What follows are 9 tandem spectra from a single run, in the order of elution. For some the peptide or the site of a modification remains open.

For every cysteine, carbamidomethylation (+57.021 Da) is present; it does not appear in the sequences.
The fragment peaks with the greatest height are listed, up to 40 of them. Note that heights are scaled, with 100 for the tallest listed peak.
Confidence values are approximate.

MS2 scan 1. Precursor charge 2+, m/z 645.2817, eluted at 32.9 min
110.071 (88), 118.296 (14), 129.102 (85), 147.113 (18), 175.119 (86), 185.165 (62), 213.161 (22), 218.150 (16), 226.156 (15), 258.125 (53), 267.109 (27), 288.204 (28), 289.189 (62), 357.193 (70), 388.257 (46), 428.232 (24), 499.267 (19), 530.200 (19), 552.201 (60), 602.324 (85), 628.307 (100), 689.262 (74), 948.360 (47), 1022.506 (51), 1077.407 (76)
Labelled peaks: y(1) +R 175.12, y(4) +CGC 552.20, y(5) +H 689.26, y(7) +CV 948.36, y(8) +E 1077.41, b(2) +VI 213.16, y(8)-H2O++ 530.20, a(2) 185.17, immonium H 110.07
Likeliest peptide: VIECVHCGCR - 90%

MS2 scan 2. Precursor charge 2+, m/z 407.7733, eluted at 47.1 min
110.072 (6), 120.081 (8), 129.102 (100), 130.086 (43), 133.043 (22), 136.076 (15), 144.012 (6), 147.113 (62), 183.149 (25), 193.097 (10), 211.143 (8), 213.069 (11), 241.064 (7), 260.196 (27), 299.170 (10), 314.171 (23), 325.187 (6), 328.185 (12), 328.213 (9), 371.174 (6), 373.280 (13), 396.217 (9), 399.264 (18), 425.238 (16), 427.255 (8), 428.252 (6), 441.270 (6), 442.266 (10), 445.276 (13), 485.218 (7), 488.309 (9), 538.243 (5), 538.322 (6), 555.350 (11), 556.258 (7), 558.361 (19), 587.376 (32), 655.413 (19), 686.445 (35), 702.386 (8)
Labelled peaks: y(1) +K 147.11, y(2) +L 260.20, y(3) +I 373.28, y(4) +D 488.31, y(5) +V 587.38, y(6) +V 686.45, b(4) 442.27, b(5) +I 555.35, y(1)-H2O 129.10, y(1)-NH3 130.09, b(2)-NH3 211.14, b(4)-NH3 425.24, b(5)-NH3 538.32, p-NH3++ 399.26, int VVD 314.17, int VDI 328.19, int VVDI 427.26, int VDIL 441.27
Likeliest peptide: KVVDILK - 50% / KVVDLLK - 50%
These differ only by I and L, which have the same mass.
Probable co-eluting peptide: CPINALK (2+, m/z 408.23): b(3) 371.17, y(4) 445.28, b(4) 485.22, b(5) 556.26, y(5) 558.36, y(6) 655.41

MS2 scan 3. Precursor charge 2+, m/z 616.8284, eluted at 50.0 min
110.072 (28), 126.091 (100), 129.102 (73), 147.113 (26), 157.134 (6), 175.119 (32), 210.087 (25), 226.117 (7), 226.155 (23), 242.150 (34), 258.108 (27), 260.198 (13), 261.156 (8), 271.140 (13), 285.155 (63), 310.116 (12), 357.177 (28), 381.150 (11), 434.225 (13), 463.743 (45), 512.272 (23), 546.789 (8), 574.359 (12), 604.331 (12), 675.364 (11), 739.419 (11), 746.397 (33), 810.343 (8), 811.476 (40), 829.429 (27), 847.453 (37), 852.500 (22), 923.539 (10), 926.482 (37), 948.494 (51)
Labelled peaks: no assignments
Likeliest peptide: not identified

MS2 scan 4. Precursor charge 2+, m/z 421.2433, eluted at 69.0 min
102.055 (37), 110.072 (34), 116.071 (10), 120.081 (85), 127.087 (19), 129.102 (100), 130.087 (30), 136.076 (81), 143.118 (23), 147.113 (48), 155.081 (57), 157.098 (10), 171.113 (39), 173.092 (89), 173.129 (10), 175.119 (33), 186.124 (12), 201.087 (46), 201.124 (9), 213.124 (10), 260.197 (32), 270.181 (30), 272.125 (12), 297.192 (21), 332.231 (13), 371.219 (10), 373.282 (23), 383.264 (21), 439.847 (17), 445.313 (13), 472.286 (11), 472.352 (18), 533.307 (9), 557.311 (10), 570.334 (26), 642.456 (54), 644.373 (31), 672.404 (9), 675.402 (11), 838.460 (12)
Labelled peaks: no assignments
Likeliest peptide: no peptide assigned

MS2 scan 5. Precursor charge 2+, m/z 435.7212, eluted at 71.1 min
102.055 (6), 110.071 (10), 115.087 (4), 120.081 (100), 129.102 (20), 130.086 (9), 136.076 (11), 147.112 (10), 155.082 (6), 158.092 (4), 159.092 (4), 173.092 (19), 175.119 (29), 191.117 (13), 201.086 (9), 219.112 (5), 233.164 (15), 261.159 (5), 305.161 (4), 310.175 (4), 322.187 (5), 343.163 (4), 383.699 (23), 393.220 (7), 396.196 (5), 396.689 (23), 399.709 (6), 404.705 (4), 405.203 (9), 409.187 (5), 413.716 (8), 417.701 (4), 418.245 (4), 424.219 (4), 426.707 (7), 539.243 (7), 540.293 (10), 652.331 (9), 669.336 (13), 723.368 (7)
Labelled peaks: y(1) +K 147.11, y(2) +N 261.16, y(3) +Y 424.22, y(4) +D 539.24, y(5) +L 652.33, b(2) +AF 219.11, y(1)-H2O 129.10, y(1)-NH3 130.09, a(2) 191.12, immonium F 120.08, immonium Y 136.08
Likeliest peptide: AFLDYNK - 90%

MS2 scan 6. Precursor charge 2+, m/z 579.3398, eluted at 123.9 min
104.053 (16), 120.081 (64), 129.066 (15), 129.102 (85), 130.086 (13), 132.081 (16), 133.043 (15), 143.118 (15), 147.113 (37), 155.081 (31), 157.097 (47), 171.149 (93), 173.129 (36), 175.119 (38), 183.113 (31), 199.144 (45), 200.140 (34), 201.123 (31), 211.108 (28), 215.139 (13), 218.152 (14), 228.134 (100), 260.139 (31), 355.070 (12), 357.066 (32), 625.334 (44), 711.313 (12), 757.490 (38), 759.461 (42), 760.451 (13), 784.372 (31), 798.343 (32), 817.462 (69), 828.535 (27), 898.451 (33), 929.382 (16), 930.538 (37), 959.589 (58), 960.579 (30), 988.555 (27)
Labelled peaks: no assignments
Likeliest peptide: none found

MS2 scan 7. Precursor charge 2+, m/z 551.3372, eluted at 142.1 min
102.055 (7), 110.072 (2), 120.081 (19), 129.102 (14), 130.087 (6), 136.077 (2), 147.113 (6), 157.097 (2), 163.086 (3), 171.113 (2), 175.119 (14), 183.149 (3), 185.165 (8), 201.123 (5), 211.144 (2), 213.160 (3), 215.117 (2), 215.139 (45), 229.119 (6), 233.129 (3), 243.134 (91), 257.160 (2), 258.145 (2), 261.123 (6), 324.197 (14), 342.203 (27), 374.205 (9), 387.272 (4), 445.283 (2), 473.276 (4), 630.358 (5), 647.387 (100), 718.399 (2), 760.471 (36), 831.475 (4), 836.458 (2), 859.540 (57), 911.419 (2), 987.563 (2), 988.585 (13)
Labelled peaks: y(1) +R 175.12, y(3) +LV 387.27, y(5) +PY 647.39, y(5)++ 324.20, y(6) +L 760.47, y(7) +V 859.54, y(8) +E 988.59, b(2) +LE 243.13, b(3) +V 342.20, y(2)-NH3 257.16, y(5)-NH3 630.36, a(2) 215.14, int LP-CO 183.15, int VL-CO 185.17, int EV-CO 201.12, int LP 211.14, int VL 213.16, int EV 229.12, int PY-CO 233.13, int PY 261.12, int LPY 374.21, int VLPY 473.28, immonium E 102.06, immonium Y 136.08
Likeliest peptide: LEVLPYLVR - 95%

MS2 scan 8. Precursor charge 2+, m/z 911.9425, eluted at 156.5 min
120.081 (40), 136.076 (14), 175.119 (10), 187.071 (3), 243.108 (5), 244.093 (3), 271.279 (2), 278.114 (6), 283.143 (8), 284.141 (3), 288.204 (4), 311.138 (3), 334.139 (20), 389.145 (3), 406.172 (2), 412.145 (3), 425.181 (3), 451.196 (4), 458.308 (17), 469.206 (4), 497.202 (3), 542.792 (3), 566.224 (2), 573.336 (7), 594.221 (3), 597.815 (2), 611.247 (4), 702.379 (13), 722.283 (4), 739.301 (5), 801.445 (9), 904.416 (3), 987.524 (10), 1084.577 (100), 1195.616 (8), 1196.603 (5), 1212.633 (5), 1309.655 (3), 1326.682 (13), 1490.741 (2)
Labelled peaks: y(1) +R 175.12, y(2) +I 288.20, y(4) +AV 458.31, y(5) +D 573.34, y(6) +E 702.38, y(7) +V 801.45, y(8) +W 987.52, y(9) +P 1084.58, y(9)++ 542.79, y(10) +Q 1212.63, y(11) +N 1326.68, b(2) +AD 187.07, b(3) +F 334.14, b(4) +Y 497.20, b(5) +N 611.25, b(6) +Q 739.30, y(10)-NH3 1195.62, y(10)-H2O++ 597.82, y(11)-NH3 1309.66, b(5)-NH3 594.22, b(6)-NH3 722.28, a(4) 469.21, int NQ 243.11, int YN 278.11, int FY-CO 283.14, int PW 284.14, int FY 311.14, int YNQ 406.17, int FYN 425.18, immonium F 120.08, immonium Y 136.08
Likeliest peptide: ADFYNQPWVEDAVIR - 99%

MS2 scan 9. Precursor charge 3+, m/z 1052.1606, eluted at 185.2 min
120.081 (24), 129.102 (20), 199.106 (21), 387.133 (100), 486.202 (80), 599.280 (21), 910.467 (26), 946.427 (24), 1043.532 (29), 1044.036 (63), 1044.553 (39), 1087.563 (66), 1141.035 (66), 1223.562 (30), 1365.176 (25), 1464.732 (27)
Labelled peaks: no assignments
Likeliest peptide: unassigned

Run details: Digestion was done with trypsin. The spectra were recorded on Q Exactive.